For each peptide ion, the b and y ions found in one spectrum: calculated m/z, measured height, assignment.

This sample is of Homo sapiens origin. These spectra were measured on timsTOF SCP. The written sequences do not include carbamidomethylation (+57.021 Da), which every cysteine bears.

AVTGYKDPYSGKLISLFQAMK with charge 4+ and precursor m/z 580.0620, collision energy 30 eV
278.153 : 55 <y(2)>; 349.190 : 58 <y(3)>; 368.187 : 37 <b(7)++>; 477.249 : 71 <y(4)>
492.245 : 61 <b(5)>; 624.317 : 10 <y(5)>; 661.879 : 100 <y(12)++>; 737.401 : 88 <y(6)>
743.410 : 59 <y(13)++>; 791.937 : 77 <y(14)++>; 824.433 : 43 <y(7)>; 832.420 : 43 <b(8)>
847.462 : 61 <b(16)++>; 849.450 : 80 <y(15)++>; 913.498 : 63 <y(16)++>; 937.518 : 23 <y(8)>
1050.602 : 55 <y(9)>

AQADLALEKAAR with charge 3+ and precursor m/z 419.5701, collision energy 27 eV
246.156 : 31 <y(2)>; 317.193 : 57 <y(3)>; 379.730 : 42 <y(7)++>; 436.272 : 39 <y(8)++>
445.288 : 45 <y(4)>; 529.304 : 15 <y(10)++>; 574.331 : 100 <y(5)>; 687.415 : 32 <y(6)>
758.452 : 28 <y(7)>; 871.536 : 27 <y(8)>; 986.563 : 15 <y(9)>

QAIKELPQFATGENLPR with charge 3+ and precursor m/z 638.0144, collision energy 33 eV
272.172 : 61 <y(2)>; 429.227 : 90 <y(8)++>; 441.282 : 30 <b(4)>; 499.299 : 72 <y(4)>
502.762 : 66 <y(9)++>; 528.298 : 99 <b(9)++>; 570.325 : 34 <b(5)>; 614.340 : 55 <b(11)++>
628.341 : 37 <y(5)>; 642.851 : 86 <b(12)++>; 683.409 : 11 <b(6)>; 685.363 : 93 <y(6)>
786.410 : 100 <y(7)>; 857.448 : 72 <y(8)>; 908.520 : 27 <b(8)>; 1004.516 : 43 <y(9)>

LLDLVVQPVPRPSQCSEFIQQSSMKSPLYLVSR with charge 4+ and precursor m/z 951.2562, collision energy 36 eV
342.202 : 100 <b(3)>; 375.729 : 31 <y(6)++>; 424.255 : 37 <y(7)++>; 455.286 : 48 <b(4)>
474.303 : 34 <y(4)>; 531.819 : 34 <y(9)++>; 554.355 : 80 <b(5)>; 615.882 : 39 <b(11)++>
637.367 : 32 <y(5)>; 640.855 : 44 <y(11)++>; 653.423 : 64 <b(6)>; 684.371 : 50 <y(12)++>
781.482 : 47 <b(7)>; 847.504 : 18 <y(7)>; 878.535 : 6 <b(8)>; 934.536 : 34 <y(8)>
942.506 : 51 <y(16)++>; 1050.543 : 44 <y(18)++>; 1062.631 : 21 <y(9)>; 1193.671 : 46 <y(10)>
1286.630 : 31 <y(22)++>

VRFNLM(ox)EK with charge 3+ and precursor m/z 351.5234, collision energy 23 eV
256.177 : 49 <b(2)>; 259.148 : 69 <b(4)++>; 276.155 : 100 <y(2)>; 403.245 : 14 <b(3)>
423.191 : 88 <y(3)>; 517.288 : 33 <b(4)>; 536.275 : 81 <y(4)>; 630.372 : 75 <b(5)>

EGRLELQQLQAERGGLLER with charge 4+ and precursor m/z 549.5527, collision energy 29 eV
293.153 : 60 <b(5)++>; 343.172 : 52 <b(3)>; 349.695 : 83 <b(6)++>; 400.741 : 41 <y(7)++>
413.725 : 51 <b(7)++>; 417.246 : 27 <y(3)>; 456.257 : 31 <b(4)>; 465.262 : 45 <y(8)++>
477.754 : 84 <b(8)++>; 500.780 : 100 <y(9)++>; 530.330 : 52 <y(4)>; 564.810 : 87 <y(10)++>
585.299 : 91 <b(5)>; 587.351 : 31 <y(5)>; 598.325 : 18 <b(10)++>; 621.352 : 93 <y(11)++>
644.373 : 23 <y(6)>; 685.381 : 95 <y(12)++>; 698.365 : 34 <b(12)++>; 698.383 : 54 <b(6)>
749.410 : 40 <y(13)++>; 826.442 : 62 <b(7)>; 889.979 : 40 <b(16)++>; 954.500 : 15 <b(8)>
1128.612 : 32 <y(10)>

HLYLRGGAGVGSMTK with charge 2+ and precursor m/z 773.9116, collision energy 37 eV
248.160 : 100 <y(2)>; 251.150 : 89 <b(2)>; 523.254 : 89 <y(5)>; 527.298 : 59 <b(4)>
622.323 : 85 <y(6)>; 864.424 : 49 <y(10)>; 1168.622 : 46 <b(12)>

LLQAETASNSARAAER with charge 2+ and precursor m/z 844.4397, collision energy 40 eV
304.162 : 100 <y(2)>; 355.234 : 98 <b(3)>; 673.374 : 37 <y(6)>; 760.406 : 69 <y(7)>
1015.505 : 52 <b(10)>

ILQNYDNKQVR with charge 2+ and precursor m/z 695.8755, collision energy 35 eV
227.175 : 88 <b(2)>; 274.187 : 100 <y(2)>; 355.234 : 100 <b(3)>; 402.246 : 89 <y(3)>
469.277 : 67 <b(4)>; 530.341 : 38 <y(4)>; 644.384 : 79 <y(5)>; 759.411 : 29 <y(6)>

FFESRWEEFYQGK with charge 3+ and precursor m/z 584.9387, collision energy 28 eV
295.144 : 18 <b(2)>; 332.193 : 6 <y(3)>; 424.187 : 55 <b(3)>; 495.256 : 43 <y(4)>
642.325 : 27 <y(5)>; 665.315 : 36 <y(10)++>; 667.320 : 7 <b(5)>; 729.836 : 100 <y(11)++>
771.367 : 19 <y(6)>; 803.370 : 56 <y(12)++>; 982.442 : 31 <b(7)>

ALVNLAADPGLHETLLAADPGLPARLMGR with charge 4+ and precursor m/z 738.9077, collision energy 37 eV
284.197 : 28 <b(3)>; 398.240 : 40 <b(4)>; 476.265 : 19 <y(4)>; 511.324 : 36 <b(5)>
534.311 : 100 <y(10)++>; 582.361 : 30 <b(6)>; 627.343 : 50 <y(12)++>; 662.861 : 32 <y(13)++>
768.425 : 5 <b(8)>; 775.945 : 38 <y(15)++>; 800.456 : 16 <y(7)>; 890.991 : 32 <y(17)++>
959.520 : 31 <y(18)++>; 1044.573 : 27 <y(20)++>

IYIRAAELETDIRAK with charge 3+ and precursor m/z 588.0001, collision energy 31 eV
277.155 : 10 <b(2)>; 344.711 : 29 <b(6)++>; 374.251 : 20 <y(3)>; 409.232 : 35 <b(7)++>
465.774 : 61 <b(8)++>; 473.272 : 52 <y(8)++>; 487.335 : 55 <y(4)>; 530.295 : 19 <b(9)++>
602.362 : 73 <y(5)>; 617.377 : 31 <b(5)>; 688.414 : 21 <b(6)>; 703.410 : 99 <y(6)>
743.423 : 34 <y(13)++>; 772.925 : 27 <b(13)++>; 808.444 : 38 <b(14)++>; 817.457 : 100 <b(7)>
824.954 : 40 <y(14)++>; 832.452 : 37 <y(7)>; 930.541 : 23 <b(8)>; 945.536 : 14 <y(8)>
1059.583 : 24 <b(9)>; 1074.579 : 16 <y(9)>; 1275.658 : 12 <b(11)>

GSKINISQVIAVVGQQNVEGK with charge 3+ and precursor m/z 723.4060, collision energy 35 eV
250.645 : 71 <b(5)++>; 273.156 : 54 <b(3)>; 333.177 : 37 <y(3)>; 386.240 : 36 <b(4)>
401.706 : 67 <y(7)++>; 414.732 : 49 <b(8)++>; 432.245 : 37 <y(4)>; 464.267 : 80 <b(9)++>
479.751 : 41 <y(9)++>; 500.283 : 89 <b(5)>; 520.809 : 69 <b(10)++>; 529.285 : 44 <y(10)++>
546.288 : 52 <y(5)>; 556.327 : 69 <b(11)++>; 605.861 : 25 <b(12)++>; 613.367 : 36 <b(6)>
655.396 : 66 <b(13)++>; 674.347 : 36 <y(6)>; 683.906 : 39 <b(14)++>; 700.399 : 64 <b(7)>
778.426 : 39 <y(15)++>; 802.405 : 14 <y(7)>; 811.965 : 48 <b(16)++>; 828.457 : 47 <b(8)>
859.427 : 100 <y(8)>; 927.526 : 44 <b(9)>; 958.495 : 41 <y(9)>; 1040.610 : 26 <b(10)>
1057.564 : 8 <y(10)>; 1111.647 : 29 <b(11)>; 1128.601 : 14 <y(11)>; 1241.685 : 6 <y(12)>

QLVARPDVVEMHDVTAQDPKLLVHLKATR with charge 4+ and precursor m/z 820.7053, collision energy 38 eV
242.150 : 99 <b(2)>; 363.224 : 100 <y(6)++>; 412.759 : 76 <y(7)++>; 440.256 : 68 <b(8)++>
475.299 : 76 <y(4)>; 554.311 : 54 <b(10)++>; 568.357 : 24 <b(5)>; 588.383 : 76 <y(5)>
589.890 : 37 <y(10)++>; 638.417 : 72 <y(11)++>; 688.361 : 63 <b(12)++>; 695.930 : 75 <y(12)++>
725.442 : 39 <y(6)>; 745.875 : 74 <b(13)++>; 780.436 : 72 <b(7)>; 795.409 : 48 <b(14)++>
795.478 : 70 <y(14)++>; 824.510 : 37 <y(7)>; 845.933 : 77 <b(15)++>; 846.002 : 38 <y(15)++>
879.505 : 10 <b(8)>; 895.536 : 30 <y(16)++>; 937.594 : 25 <y(8)>; 945.481 : 46 <b(17)++>
978.573 : 64 <b(9)>; 1002.994 : 43 <b(18)++>; 1021.579 : 28 <y(18)++>; 1107.616 : 37 <b(10)>